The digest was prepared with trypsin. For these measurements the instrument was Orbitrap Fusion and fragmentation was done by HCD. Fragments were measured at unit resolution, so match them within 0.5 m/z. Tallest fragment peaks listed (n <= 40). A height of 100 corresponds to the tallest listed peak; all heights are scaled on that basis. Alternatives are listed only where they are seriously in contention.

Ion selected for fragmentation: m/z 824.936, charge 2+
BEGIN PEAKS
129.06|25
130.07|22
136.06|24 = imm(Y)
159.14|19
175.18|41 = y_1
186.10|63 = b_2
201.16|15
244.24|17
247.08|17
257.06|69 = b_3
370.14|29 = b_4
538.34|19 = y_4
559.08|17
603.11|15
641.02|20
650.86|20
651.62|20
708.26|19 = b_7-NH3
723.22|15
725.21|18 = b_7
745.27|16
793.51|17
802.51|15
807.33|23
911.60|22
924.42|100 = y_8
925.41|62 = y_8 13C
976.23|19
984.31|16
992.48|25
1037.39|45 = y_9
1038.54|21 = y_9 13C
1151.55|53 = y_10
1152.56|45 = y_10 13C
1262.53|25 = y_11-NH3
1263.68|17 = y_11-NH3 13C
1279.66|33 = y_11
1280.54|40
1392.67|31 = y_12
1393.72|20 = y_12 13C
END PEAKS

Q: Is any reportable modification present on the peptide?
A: None.

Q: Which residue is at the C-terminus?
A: Arginine (R).

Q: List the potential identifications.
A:
- NAALQNIGTDIYTVR, firm

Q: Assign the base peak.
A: The peak at m/z 924.42 belongs to y_8, i.e. the last 8 residues (GTDIYTVR), charge 1+.